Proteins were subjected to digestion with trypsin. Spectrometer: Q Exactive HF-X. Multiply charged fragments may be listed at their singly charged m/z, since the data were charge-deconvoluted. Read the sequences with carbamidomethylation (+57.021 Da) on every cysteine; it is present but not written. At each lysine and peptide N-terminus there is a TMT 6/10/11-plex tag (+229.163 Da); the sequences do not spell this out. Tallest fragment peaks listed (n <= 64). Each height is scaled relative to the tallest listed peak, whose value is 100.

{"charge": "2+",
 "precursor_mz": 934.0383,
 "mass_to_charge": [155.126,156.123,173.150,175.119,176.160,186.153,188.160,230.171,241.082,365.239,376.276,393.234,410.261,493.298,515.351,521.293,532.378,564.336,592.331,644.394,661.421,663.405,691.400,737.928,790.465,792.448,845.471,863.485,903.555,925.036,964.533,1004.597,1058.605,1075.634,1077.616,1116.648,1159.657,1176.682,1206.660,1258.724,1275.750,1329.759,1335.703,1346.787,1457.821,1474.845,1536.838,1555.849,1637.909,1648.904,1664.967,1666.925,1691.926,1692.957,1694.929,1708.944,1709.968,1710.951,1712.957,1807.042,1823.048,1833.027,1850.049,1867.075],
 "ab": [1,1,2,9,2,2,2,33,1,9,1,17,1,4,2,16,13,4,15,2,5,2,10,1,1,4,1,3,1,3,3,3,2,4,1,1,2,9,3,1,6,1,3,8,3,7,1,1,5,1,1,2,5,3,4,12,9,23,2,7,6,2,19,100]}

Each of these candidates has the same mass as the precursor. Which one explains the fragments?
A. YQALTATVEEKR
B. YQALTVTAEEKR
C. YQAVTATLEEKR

Option: C; peptide: YQAVTATLEEKR. In terms of matched b and y ions, the counts are 15 for A, 15 for B and 23 for C.

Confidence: confident
Peak annotations: 175.119 y1, 230.171 intact tag, 365.239 a1, 393.234 b1, 493.298 a2, 515.351 y2-NH3, 521.293 b2, 532.378 y2, 564.336 a3, 592.331 b3, 644.394 y3-NH3, 661.421 y3, 663.405 a4, 691.400 b4, 737.928 y11++, 790.465 y4, 792.448 b5, 845.471 b6-H2O, 863.485 b6, 903.555 y5, 925.036 p-H2O++, 964.533 b7, 1004.597 y6, 1058.605 y7-NH3, 1075.634 y7, 1077.616 b8, 1159.657 y8-NH3, 1176.682 y8, 1206.660 b9, 1258.724 y9-NH3, 1275.750 y9, 1329.759 y10-NH3, 1335.703 b10, 1346.787 y10, 1457.821 y11-NH3, 1474.845 y11, 1664.967 a11, 1692.957 b11, 1867.075 p